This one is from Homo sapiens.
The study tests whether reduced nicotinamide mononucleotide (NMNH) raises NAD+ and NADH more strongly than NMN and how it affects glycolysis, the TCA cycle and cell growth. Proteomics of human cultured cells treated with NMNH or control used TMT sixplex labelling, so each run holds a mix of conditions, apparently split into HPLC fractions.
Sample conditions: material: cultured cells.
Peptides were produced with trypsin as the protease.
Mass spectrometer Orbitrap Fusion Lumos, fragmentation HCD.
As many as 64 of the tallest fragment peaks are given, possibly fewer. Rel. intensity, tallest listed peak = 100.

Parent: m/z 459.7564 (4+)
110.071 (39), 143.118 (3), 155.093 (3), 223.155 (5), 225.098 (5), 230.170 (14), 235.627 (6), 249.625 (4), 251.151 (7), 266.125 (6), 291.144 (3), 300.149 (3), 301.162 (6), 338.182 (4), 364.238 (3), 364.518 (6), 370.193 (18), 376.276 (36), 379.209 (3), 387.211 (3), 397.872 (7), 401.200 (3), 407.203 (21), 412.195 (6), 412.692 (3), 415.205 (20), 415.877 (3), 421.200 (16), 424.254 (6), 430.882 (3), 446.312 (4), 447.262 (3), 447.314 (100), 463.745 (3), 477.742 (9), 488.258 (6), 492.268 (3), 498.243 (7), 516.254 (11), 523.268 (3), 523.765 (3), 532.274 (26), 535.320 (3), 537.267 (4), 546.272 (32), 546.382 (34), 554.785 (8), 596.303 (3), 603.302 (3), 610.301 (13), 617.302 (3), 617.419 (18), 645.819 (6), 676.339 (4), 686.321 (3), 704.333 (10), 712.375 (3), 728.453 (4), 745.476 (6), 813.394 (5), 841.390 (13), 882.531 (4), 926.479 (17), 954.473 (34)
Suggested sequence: RGSNTTSHLHQAVAK(tmt)
Certainty: 99%
Modifications: a TMT 6/10/11-plex tag on K15
Calculated monoisotopic mass: 1834.9965 Da
Mass error: +0.0 ppm
Bonds covered: 12 of 14
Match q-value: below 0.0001
Precursor neutral mass: 1834.996 Da
Order taken from the database: R1-S3
Peak labels: 110.071 -> imm H, 223.155 -> int. HL-CO, 225.098 -> int. SH, 230.170 -> intact tag, 249.625 -> b5-H2O 2+, 251.151 -> int. HL, 266.125 -> int. HQ, 300.149 -> b6-H2O 2+, 301.162 -> b3, 338.182 -> int. SHL, 364.518 -> b10 3+, 376.276 -> y1, 379.209 -> int. LHQ, 387.211 -> a4, 407.203 -> b11 3+, 412.195 -> b8-H2O 2+, 415.205 -> b4, 421.200 -> b8 2+, 430.882 -> b12 3+, 447.314 -> y2, 477.742 -> b9 2+, 488.258 -> a5, 498.243 -> b5-H2O, 516.254 -> b5, 537.267 -> b10-H2O 2+, 546.272 -> b10 2+, 546.382 -> y3, 610.301 -> b11 2+, 617.302 -> b6, 617.419 -> y4, 645.819 -> b12 2+, 676.339 -> a7, 686.321 -> b7-H2O, 704.333 -> b7, 728.453 -> y5-NH3, 745.476 -> y5, 813.394 -> a8, 841.390 -> b8, 882.531 -> y6, 926.479 -> a9, 954.473 -> b9